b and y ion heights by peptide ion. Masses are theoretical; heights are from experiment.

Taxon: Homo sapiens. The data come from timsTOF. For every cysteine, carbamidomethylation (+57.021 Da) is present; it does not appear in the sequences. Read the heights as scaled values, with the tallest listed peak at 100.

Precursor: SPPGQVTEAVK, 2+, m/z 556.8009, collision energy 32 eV
246.181 7 y2
282.145 7 b3
317.218 6 y3
339.166 7 b4
446.261 8 y4
467.225 11 b5
547.309 16 y5
566.293 2 b6
646.377 2 y6
667.341 4 b7
774.436 3 y7
796.384 6 b8
831.457 26 y8
867.421 6 b9
928.510 100 y9
966.489 8 b10
1025.563 6 y10

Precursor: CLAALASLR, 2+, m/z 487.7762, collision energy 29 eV
274.122 22 b2
288.203 3 y2
345.159 15 b3
375.235 5 y3
416.196 3 b4
446.272 13 y4
529.280 4 b5
559.356 24 y5
630.393 42 y6
687.349 2 b7
701.430 100 y7
814.515 14 y8

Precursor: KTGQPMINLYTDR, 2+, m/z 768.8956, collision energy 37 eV
415.230 64 b4
554.257 61 y4
643.323 100 b6
756.407 72 b7
781.384 55 y6
894.468 55 y7
1025.508 42 y8
1122.561 66 y9
1247.645 53 b11
1307.641 34 y11

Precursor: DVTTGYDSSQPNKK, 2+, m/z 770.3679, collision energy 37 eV
316.150 72 b3
486.303 100 y4
637.283 37 b6
701.394 81 y6
752.310 70 b7
788.426 70 y7
839.342 76 b8
903.453 51 y8
926.374 81 b9
1066.516 42 y9
1123.538 52 y10
1224.585 46 y11
1325.633 43 y12

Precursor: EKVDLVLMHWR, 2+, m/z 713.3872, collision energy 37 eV
258.145 50 b2
357.213 56 b3
361.198 68 y2
472.240 62 b4
498.257 58 y3
585.324 89 b5
629.298 31 y4
684.393 57 b6
742.382 100 y5
841.450 70 y6
928.517 46 b8
954.534 56 y7
1069.561 46 y8
1168.630 64 y9
1251.655 34 b10

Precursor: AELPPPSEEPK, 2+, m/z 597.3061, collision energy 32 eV
314.171 100 b3
502.251 61 y4
508.277 64 b5
605.329 31 b6
692.361 41 b7
880.441 34 y8
950.447 57 b9
993.525 57 y9
1047.499 67 b10

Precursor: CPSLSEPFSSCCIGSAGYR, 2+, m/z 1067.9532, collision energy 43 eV
458.207 23 b4
466.241 54 y4
545.239 100 b5
553.273 36 y5
610.294 79 y6
674.281 88 b6
918.403 51 b8
1217.504 39 y11
1364.572 37 y12
1461.625 24 y13
1525.612 31 b13

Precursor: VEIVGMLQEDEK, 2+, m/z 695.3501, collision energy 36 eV
229.118 40 b2
342.202 85 b3
391.182 51 y3
498.292 52 b5
520.225 65 y4
629.333 63 b6
648.284 53 y5
742.417 48 b7
761.368 61 y6
870.475 43 b8
892.408 91 y7
949.430 100 y8
999.518 50 b9
1048.498 76 y9
1114.545 35 b10
1161.582 81 y10

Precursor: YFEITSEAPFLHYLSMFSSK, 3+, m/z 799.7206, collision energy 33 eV
234.145 4 y2
311.139 65 b2
321.177 4 y3
400.205 7 y7²⁺
440.182 100 b3
468.245 6 y4
550.266 6 y9²⁺
553.266 39 b4
599.286 5 y5
606.808 6 y10²⁺
654.313 9 b5
680.342 6 y11²⁺
686.318 3 y6
718.348 2 b12²⁺
728.868 20 y12²⁺
741.345 6 b6
764.387 14 y13²⁺
799.402 9 y7
799.880 4 b13²⁺
828.908 11 y14²⁺
870.388 5 b7
872.424 36 y15²⁺
922.948 47 y16²⁺
941.425 5 b8
962.465 8 y8
965.458 3 b16²⁺
979.490 55 y17²⁺
1038.478 4 b9
1044.011 70 y18²⁺
1099.524 5 y9
1117.546 17 y19²⁺
1212.608 4 y10
1298.630 2 b11
1359.677 1 y11
1456.729 3 y12

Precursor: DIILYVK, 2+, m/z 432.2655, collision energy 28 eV
229.118 23 b2
246.181 10 y2
342.202 35 b3
409.245 72 y3
455.286 47 b4
522.329 100 y4
635.413 97 y5
717.418 20 b6

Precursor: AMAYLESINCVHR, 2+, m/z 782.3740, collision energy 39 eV
203.085 23 b2
274.122 48 b3
312.178 25 y2
411.246 34 y3
437.185 23 b4
550.269 7 b5
571.277 31 y4
679.312 16 b6
685.320 45 y5
766.344 14 b7
798.404 20 y6
879.428 15 b8
885.436 53 y7
1014.479 100 y8
1127.563 49 y9
1290.626 14 y10
1361.663 20 y11
1389.629 12 b12